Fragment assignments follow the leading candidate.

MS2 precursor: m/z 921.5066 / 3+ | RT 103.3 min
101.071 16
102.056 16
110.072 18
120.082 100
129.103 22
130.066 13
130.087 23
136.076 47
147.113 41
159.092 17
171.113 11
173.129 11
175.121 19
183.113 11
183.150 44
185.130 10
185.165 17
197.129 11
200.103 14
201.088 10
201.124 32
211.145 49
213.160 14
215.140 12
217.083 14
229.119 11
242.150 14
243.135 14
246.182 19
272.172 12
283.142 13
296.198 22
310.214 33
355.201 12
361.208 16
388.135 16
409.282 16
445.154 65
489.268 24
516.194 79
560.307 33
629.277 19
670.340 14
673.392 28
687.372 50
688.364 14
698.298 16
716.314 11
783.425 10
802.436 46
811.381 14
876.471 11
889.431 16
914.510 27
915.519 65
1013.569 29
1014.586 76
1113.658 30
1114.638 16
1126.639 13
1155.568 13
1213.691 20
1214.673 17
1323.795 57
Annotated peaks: 101.071 Q immonium; 102.056 E immonium; 120.082 F immonium; 129.103 y1-H2O+; 130.087 y1-NH3+; 147.113 y1+; 173.129 a2+; 183.113 b2-H2O+; 183.150 internal PL-CO; 185.130 internal AL; 185.165 internal LV-CO; 197.129 internal TL-H2O; 200.103 internal AQ; 201.124 b2+; 211.145 internal PL; 213.160 internal LV; 215.140 internal TL; 217.083 internal DT; 229.119 internal LD; 243.135 internal IE; 246.182 y2+; 296.198 b3-H2O+; 310.214 internal PLV; 361.208 y3+; 409.282 internal PLVV; 489.268 y4+; 560.307 y5+; 673.392 y6+; 783.425 b8-H2O+; 802.436 y7+; 915.519 y8+; 1014.586 y9+; 1113.658 y10+; 1323.795 y12+
Best candidate: VTLSALDTSESSFTPLVVIELAQDVK - very likely, 90%
PTMs: none
Precursor mass error: +12.4 ppm
Intensity explained: 60%
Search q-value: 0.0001
From protein: Anoctamin-10 (ANO10, Q9NW15)
Protein positions: 3-28
Taxon: Homo sapiens

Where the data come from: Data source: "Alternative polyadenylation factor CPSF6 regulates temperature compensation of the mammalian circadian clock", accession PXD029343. Sample source (organism): Homo sapiens. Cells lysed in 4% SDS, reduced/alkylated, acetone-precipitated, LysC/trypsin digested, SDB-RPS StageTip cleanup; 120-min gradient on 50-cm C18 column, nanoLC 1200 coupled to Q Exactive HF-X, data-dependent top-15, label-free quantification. Sample conditions: strain: U-2 OS; material: cells. The enzyme used for digestion was trypsin. Tandem mass spectra were obtained by HCD.